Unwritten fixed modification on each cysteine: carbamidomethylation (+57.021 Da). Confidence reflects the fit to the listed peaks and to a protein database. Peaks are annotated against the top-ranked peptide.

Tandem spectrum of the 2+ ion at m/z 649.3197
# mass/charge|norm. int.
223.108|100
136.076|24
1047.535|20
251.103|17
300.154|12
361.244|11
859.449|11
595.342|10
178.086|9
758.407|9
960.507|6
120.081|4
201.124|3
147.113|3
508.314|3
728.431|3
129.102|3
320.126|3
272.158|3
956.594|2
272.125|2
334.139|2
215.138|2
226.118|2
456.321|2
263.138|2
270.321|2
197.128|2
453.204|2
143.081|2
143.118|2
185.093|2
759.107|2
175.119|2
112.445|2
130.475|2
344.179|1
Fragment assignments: 147.113 (y1), 361.244 (y3), 508.314 (y4), 595.342 (y5), 758.407 (y6), 859.449 (y7), 960.507 (y8), 1047.535 (y9), 251.103 (b2), 129.102 (y1-H2O), 320.126 (b3-H2O), 223.108 (a2), 197.128 (internal TL-H2O), 215.138 (internal TL), 120.081 (imm(F)), 136.076 (imm(Y))
Candidate sequences:
1) SYSTTYSFTLK	99%
PTMs: none; Elemental formula: C60H88N12O20; Order not fixed by the main ion series: S1-Y2, T9-L10

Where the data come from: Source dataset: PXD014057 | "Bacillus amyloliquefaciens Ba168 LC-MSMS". Source organism: Bacillus amyloliquefaciens. Culture supernatant proteins precipitated with ammonium sulfate, FASP digestion with trypsin, C18 desalting; nanoLC-MS/MS on C18 (60 min gradient) with Q Exactive, positive mode, data-dependent top10 HCD. Proteolytic enzyme: trypsin. MS/MS acquired on Q Exactive.